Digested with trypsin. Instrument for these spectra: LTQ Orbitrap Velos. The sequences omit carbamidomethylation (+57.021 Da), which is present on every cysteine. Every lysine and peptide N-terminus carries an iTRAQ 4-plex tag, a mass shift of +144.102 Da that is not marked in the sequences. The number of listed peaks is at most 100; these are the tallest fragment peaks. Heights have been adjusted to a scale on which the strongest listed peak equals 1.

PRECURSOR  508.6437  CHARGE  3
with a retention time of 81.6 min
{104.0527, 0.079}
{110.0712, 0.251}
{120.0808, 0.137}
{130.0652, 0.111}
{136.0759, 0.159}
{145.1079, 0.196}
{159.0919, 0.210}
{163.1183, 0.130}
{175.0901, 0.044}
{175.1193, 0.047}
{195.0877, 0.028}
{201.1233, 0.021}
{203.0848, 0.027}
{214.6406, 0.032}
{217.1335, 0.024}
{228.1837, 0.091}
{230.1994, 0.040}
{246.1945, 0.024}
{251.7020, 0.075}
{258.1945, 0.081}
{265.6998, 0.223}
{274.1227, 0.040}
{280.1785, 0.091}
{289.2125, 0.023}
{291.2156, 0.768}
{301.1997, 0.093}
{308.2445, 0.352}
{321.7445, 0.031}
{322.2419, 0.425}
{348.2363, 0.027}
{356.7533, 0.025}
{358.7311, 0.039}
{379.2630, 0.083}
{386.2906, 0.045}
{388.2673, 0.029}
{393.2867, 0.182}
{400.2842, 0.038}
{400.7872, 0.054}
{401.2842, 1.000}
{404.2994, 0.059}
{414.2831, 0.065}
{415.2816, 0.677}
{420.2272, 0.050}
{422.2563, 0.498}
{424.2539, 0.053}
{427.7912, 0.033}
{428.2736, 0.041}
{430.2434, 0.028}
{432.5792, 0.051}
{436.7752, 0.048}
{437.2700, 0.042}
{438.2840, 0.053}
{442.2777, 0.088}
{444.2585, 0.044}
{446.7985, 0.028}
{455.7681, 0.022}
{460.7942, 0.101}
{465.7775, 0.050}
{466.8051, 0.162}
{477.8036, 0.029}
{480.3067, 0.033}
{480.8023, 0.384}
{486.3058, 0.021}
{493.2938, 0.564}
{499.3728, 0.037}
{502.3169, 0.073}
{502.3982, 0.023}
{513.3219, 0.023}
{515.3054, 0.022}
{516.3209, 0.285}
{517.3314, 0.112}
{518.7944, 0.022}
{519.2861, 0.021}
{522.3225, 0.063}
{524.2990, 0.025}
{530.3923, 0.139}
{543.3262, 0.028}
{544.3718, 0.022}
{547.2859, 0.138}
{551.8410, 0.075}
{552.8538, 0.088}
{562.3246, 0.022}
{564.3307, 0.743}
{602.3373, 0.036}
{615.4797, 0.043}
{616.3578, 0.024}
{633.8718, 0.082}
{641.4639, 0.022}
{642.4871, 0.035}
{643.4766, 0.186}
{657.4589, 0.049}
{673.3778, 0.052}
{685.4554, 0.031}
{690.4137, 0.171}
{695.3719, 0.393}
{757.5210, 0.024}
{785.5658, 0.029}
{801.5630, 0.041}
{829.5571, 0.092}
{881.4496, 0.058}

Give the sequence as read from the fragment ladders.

The precursor m/z of 508.6437 at charge 3+ translates to a neutral mass of 1522.909 Da.

y series from the C-terminal end, starting value H2O + H+ (19.018):
y1 291.2156: +272.1978 = K(+144.10)
y2 422.2563: +131.0407 = M
y3 493.2938: +71.0375 = A
y4 564.3307: +71.0369 = A
y5 695.3719: +131.0412 = M
y6 881.4496: +186.0777 = W
From the end of the y ladder to the whole peptide (MH+): 642.47 = a gap that this step does not resolve

b-ion ladder, read starting at the N-terminus, from a single proton (1.007):
b1 258.1945: +257.1872 = L/I with the terminal +144.10
b2 530.3923: +272.1978 = K(+144.10)
b3 643.4766: +113.0843 = L/I
b4 829.5571: +186.0805 = W

We match the spectrum to LKLWMAAMK, calculated mass 1522.909 Da. These steps cannot tell L from I.

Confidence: 0.99
Fragment matches: y1 291.22; y2 422.26; y3 493.29; y4 564.33; y5 695.37; y6 881.45; y8++ 633.87; b1 258.19; b2 530.39; b2++ 265.70; b3 643.48; b3++ 322.24; b4 829.56; b4++ 415.28; b5++ 480.80; b6++ 516.32; b7++ 551.84; b7-NH3++ 543.33; a1 230.20; a2 502.40; a3 615.48; a4 801.56; MA-CO internal 175.09; MA internal 203.08; MAA internal 274.12; KL internal 386.29; imm. M 104.05; imm. W 159.09